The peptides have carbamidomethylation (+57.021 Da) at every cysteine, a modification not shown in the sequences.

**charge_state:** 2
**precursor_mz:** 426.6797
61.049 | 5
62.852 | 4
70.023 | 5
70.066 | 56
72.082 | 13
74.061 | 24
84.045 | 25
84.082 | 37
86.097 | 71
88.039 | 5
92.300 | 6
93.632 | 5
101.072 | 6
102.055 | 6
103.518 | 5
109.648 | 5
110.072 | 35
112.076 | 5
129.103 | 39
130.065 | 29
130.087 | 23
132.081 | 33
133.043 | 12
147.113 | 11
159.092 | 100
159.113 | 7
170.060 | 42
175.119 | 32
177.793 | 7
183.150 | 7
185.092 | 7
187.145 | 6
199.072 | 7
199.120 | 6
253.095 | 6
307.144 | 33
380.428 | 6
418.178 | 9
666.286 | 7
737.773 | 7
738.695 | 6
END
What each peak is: no assignments
ID: unknown

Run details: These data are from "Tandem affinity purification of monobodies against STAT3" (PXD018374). This one is from Homo sapiens. Tandem affinity purification of tagged monobodies against STAT3 from two human leukemia cell lines to test target specificity. Each lane of the SDS-PAGE gel was cut into 4 slices, giving 16 samples. The design is an affinity-enrichment experiment using two monobodies in Jurkat and K562 cells. TAP elution with HCl, SDS-PAGE, 4 gel slices per lane, in-gel trypsin digestion, StageTip desalting, Dionex nanoUPLC C18 coupled to Q Exactive, data-dependent HCD acquisition. Data were collected on Q Exactive.